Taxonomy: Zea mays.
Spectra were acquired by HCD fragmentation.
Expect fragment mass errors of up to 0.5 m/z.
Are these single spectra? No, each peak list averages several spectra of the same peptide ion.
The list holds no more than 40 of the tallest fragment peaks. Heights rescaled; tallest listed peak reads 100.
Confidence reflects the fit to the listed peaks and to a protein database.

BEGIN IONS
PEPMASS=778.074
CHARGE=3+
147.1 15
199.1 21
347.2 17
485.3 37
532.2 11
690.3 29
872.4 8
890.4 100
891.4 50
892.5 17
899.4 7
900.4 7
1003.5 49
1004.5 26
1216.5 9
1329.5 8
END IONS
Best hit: INAINAATEASC(cam)LILSVDETVK - 0.90
Intensity explained: 85%
Bonds covered: 7 of 21
Residues the ladder does not order: I1-A10, S11-C12, L15-S16, V17-E19, T20-V21
Assigned peaks: y1+ 147.1; y3+ 347.2; b10++ 485.3; y6+ 690.3; y8-H2O+ 872.4; y8+ 890.4; y8+ M+1 891.4; y9+ 1003.5; y9+ M+1 1004.5; b12+ 1216.5; b13+ 1329.5